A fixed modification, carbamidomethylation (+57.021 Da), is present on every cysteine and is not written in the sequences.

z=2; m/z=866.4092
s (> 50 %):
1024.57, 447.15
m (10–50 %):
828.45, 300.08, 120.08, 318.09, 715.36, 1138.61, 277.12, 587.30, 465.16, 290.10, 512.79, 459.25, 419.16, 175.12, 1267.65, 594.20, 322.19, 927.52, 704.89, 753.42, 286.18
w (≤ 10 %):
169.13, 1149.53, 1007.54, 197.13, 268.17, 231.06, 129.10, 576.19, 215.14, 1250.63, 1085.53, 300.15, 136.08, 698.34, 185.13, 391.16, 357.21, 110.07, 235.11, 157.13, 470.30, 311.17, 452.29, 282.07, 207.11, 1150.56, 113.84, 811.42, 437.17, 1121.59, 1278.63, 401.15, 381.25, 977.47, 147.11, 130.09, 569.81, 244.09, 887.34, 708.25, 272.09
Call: [Formyl]-SDSFENPVLQQHFR [90%]
PTMs: formylation on the N-terminus
Chemical formula: C76H110N22O25
Monoisotopic mass: 1730.8012 Da
Explained intensity: 80%
Cleavages seen: 12 of 13
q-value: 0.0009
Ions assigned: y1 at 175.12, y2 at 322.19, y3 at 459.25, y4 at 587.30, y5 at 715.36, y6 at 828.45, y7 at 927.52, y8 at 1024.57, y8²⁺ at 512.79, y9 at 1138.61, y9²⁺ at 569.81, y10 at 1267.65, b2 at 231.06, b3 at 318.09, b4 at 465.16, b5 at 594.20, b6 at 708.25, y5-NH3 at 698.34, y6-NH3 at 811.42, y8-NH3 at 1007.54, y9-NH3 at 1121.59, y10-NH3 at 1250.63, b3-H2O at 300.08, b4-H2O at 447.15, b5-H2O at 576.19, b8-NH3 at 887.34, a3 at 290.10, a4 at 437.17, int. PV-CO at 169.13, int. PV at 197.13, int. SF-CO at 207.11, int. SF at 235.11, int. EN at 244.09, int. FE at 277.12, int. NPV at 311.17, int. FEN at 391.16, immonium H at 110.07, immonium F at 120.08

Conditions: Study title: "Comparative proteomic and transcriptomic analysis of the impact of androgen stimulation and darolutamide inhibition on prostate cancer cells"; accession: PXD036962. In terms of species, the sample is from Homo sapiens. Experimental condition: strain: VCaP; material: prostate cancer cell line. Protease used: trypsin. Instrument used: Q Exactive Plus. Fragmentation used: HCD.